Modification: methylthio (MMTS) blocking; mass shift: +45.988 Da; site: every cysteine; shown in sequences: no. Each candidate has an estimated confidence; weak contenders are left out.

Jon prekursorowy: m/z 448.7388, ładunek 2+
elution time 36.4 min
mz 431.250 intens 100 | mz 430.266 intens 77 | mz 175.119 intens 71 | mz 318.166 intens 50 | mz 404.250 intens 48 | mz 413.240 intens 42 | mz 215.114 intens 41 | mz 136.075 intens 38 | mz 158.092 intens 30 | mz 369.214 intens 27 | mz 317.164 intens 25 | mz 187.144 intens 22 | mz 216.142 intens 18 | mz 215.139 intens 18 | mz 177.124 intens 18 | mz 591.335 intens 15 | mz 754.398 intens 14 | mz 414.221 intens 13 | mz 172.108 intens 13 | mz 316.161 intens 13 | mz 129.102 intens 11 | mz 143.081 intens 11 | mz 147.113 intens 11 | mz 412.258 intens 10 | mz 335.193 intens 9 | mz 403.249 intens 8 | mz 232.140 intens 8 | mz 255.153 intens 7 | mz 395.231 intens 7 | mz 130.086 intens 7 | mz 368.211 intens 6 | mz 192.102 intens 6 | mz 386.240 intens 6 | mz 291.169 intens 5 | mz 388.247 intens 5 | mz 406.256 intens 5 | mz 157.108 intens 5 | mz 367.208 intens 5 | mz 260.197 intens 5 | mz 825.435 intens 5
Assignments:
147.113,y1 +K
260.197,y2 +L
591.335,y5 +TET
754.398,y6 +Y
825.435,y7 +A
143.081,b2 +AA
129.102,y1-18
130.086,y1-17
136.075,imm. Y
Top candidate: AAYTETLK, good
PTMs: none
Calculated monoisotopic mass: 895.4651 Da
Matched intensity: 14%
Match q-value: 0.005
From protein: phosphoenolpyruvate carboxykinase (ATP) (AXG93_3791s1110, A0A176WQ52)
Location: 555-562
Protein's organism: Marchantia polymorpha
Residues the ladder does not order: T4-T6

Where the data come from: Species of origin: Marchantia polymorpha. For digestion, trypsin was used. For these measurements the instrument was Orbitrap Exploris 480 and fragmentation was done by HCD.